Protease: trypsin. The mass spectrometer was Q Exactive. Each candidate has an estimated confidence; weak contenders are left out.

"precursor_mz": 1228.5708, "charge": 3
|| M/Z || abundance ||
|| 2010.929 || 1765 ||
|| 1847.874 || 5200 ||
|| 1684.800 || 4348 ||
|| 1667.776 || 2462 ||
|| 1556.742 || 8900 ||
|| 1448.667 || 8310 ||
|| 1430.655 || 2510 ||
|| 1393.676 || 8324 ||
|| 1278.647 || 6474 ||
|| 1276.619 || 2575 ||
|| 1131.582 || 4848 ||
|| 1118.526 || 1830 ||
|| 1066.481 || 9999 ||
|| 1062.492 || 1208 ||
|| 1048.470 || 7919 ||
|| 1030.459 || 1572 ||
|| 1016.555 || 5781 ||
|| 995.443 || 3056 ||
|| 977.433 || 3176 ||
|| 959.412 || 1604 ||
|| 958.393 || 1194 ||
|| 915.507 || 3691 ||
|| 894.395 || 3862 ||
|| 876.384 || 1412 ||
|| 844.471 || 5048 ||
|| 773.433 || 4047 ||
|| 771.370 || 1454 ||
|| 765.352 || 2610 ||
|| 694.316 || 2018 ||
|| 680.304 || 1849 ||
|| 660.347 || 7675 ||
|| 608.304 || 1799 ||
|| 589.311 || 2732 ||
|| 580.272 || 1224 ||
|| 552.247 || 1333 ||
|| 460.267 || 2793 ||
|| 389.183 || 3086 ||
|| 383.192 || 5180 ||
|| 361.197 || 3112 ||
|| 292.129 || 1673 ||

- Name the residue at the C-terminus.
  Residue: arginine (R).

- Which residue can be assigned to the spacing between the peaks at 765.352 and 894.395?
  Difference 129.043, in line with glutamate (E) (residue mass 129.043).

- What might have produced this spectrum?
  EALEHNAETAPLGDPQYYQYDFDTAAIAEVWR, 99%

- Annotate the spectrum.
    292.129 int. QY
  361.197 y2
  383.192 int. PLGD
  389.183 int. PQY
  460.267 y3
  552.247 int. PQYY
  580.272 b5
  589.311 y4
  608.304 int. PLGDPQ
  660.347 y5
  680.304 int. PQYYQ
  694.316 b6
  765.352 b7
  773.433 y6
  844.471 y7
  876.384 b8-18
  894.395 b8
  915.507 y8
  977.433 b9-18
  995.443 b9
  1016.555 y9
  1048.470 b10-18
  1066.481 b10
  1118.526 y18(2+)
  1131.582 y10
  1276.619 b12
  1278.647 y11
  1393.676 y12
  1430.655 b14-18
  1448.667 b14
  1556.742 y13
  1667.776 y14-17
  1684.800 y14
  1847.874 y15
  2010.929 y16

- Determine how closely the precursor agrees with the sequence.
  We calculate m/z 1228.5690, so the error is +1.5 ppm.

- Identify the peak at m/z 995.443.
  The peak at m/z 995.443 is b9: the first 9 residues (EALEHNAET), charge 1+.

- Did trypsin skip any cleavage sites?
  Zero missed sites.